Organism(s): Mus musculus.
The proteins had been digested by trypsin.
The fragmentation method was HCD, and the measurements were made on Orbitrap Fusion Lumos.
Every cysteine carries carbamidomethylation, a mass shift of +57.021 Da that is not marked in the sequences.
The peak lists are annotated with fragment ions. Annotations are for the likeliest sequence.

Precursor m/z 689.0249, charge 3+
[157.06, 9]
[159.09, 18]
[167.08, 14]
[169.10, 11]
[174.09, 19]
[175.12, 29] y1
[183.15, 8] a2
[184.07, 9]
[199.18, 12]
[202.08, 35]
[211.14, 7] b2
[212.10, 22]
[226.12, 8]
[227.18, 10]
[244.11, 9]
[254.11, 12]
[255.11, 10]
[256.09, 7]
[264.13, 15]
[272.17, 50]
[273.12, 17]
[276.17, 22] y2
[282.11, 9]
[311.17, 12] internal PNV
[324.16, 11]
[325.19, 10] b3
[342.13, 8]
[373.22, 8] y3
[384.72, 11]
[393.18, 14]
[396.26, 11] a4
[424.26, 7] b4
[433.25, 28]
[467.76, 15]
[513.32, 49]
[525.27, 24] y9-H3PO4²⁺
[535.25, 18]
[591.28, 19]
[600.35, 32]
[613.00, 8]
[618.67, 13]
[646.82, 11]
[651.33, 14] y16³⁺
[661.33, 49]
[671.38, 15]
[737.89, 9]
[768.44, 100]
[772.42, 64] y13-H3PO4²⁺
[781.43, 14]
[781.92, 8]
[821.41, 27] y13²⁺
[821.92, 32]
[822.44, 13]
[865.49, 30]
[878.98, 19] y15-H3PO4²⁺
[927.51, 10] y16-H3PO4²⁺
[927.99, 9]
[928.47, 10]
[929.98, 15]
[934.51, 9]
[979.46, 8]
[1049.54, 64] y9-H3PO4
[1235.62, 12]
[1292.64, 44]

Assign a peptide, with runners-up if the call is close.
LPNVPLQRS(ph)LDEIHPTR (fairly confident); or LPNVPLQRS(ph)DLEIHPTR (doubtful)
The order of two neighbouring residues is in doubt.